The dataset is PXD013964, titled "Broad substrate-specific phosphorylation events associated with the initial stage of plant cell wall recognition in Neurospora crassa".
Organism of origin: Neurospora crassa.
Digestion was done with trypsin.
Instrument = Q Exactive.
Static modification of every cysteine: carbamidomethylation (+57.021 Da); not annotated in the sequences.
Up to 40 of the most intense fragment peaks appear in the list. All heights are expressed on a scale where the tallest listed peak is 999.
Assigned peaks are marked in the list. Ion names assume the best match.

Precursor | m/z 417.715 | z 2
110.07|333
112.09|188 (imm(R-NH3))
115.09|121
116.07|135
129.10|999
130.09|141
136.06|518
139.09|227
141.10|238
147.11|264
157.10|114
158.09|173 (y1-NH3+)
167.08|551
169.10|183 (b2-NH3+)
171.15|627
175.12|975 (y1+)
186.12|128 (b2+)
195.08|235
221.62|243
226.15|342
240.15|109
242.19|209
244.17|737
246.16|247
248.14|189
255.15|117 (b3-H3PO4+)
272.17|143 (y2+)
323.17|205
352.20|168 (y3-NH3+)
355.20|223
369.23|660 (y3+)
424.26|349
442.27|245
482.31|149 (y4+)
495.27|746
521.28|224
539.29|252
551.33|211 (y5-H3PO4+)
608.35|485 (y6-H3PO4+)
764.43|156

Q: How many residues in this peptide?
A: Residues: 7.

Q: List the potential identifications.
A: KGS[Phospho]LPPR - 0.99

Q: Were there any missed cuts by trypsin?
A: Cleavage did not occur after K1; the total is 1.

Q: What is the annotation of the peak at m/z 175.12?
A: The peak at m/z 175.12 comes from y1+, that is, the last residue (R), charge 1+.

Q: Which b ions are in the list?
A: b2.

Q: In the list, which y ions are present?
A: y1, y2, y3 and y4.